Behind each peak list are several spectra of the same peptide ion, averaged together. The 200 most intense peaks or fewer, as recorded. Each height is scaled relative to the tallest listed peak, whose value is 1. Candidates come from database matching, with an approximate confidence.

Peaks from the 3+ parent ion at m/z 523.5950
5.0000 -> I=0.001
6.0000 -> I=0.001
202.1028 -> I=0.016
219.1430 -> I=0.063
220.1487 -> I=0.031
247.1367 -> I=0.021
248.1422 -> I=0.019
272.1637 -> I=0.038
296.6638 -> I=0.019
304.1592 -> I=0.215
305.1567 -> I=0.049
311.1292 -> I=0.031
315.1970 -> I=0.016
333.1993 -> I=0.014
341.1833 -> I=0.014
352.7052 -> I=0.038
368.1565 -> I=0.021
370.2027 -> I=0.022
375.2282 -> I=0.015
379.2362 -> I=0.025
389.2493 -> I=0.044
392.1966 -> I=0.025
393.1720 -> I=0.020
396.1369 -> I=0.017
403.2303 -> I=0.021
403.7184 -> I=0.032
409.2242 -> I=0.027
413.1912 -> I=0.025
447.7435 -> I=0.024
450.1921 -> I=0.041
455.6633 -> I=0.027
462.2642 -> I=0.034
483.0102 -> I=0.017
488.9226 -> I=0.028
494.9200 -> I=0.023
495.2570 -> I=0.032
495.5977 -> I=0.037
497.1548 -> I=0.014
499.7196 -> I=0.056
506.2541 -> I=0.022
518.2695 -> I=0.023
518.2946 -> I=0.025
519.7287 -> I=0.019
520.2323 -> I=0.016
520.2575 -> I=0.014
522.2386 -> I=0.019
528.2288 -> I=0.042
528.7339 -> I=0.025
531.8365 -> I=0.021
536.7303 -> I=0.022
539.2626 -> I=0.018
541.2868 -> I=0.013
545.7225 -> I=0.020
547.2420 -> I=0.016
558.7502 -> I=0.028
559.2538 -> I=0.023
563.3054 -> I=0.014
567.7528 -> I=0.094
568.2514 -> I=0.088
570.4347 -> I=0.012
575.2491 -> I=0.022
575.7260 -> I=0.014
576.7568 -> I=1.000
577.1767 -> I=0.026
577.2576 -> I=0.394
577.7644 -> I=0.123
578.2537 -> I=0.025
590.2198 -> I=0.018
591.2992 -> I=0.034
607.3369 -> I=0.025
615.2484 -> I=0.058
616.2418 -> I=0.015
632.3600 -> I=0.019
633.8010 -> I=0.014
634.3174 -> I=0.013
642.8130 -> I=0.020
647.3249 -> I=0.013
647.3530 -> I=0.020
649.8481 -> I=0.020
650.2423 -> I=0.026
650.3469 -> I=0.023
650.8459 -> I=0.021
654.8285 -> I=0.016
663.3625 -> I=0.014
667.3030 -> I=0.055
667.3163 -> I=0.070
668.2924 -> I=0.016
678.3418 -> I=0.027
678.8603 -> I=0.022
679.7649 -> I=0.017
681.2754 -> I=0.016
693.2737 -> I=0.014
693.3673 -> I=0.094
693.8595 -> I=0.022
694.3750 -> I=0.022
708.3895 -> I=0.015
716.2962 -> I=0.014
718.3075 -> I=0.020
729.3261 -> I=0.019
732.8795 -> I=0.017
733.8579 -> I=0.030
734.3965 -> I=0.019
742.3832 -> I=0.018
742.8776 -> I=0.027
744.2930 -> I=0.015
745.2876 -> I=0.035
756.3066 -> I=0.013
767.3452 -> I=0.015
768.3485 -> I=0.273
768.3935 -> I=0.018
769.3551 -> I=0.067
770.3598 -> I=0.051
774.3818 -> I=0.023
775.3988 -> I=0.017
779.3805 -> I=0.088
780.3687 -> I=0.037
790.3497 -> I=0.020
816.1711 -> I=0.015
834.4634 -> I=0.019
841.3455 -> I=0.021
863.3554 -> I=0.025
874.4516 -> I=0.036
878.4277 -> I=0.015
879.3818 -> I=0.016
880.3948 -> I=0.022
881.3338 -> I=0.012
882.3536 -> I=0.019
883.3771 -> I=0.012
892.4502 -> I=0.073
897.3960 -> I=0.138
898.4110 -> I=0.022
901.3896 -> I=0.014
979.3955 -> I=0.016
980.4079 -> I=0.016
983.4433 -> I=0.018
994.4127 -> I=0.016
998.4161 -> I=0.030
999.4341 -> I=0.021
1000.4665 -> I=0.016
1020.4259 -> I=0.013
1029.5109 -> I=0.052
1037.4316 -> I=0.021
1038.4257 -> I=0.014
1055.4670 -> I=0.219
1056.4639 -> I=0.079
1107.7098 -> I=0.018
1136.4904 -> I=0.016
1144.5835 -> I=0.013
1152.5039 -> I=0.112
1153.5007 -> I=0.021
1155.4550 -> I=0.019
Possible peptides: {"FVGIPGTETEEHPR": "99%"}
Mods: none | Calculated mass: 1567.7631 Da | Share of listed intensity explained: 58% | Bonds covered: 10 of 13 | Residues the ladder does not order: F1-V2, P13-R14
Peak labels: 576.7568: y10^2, 577.2576: y10^2 iso1, 768.3485: y6, 1055.4670: y9, 304.1592: b3, 897.3960: y7, 577.7644: y10^2 iso2, 1152.5039: y10, 567.7528: y10-H2O^2, 568.2514: y10-H2O^2 iso1, 1056.4639: y9 iso1, 667.3163: y5, 769.3551: y6 iso1, 219.1430: a2, 615.2484: internal PGTETE, 499.7196: y8^2, 770.3598: y6 iso2, 305.1567: b3 iso1, 528.2288: y9^2, 272.1637: y2, 998.4161: y8, 409.2242: y3, 392.1966: y3-NH3, 528.7339: y9^2 iso1, 898.4110: y7 iso1, 1037.4316: y9-H2O, 999.4341: y8 iso1, 1153.5007: y10 iso1, 247.1367: b2, 519.7287: y9-NH3^2, 396.1369: internal EEH, 879.3818: y7-H2O, 520.2323: y9-NH3^2 iso1, 616.2418: internal PGTETE iso1, 520.2575: y4-H2O, 1038.4257: y9-H2O iso1

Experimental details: Species sampled: Zea mays. MS2 fragmentation method: CID.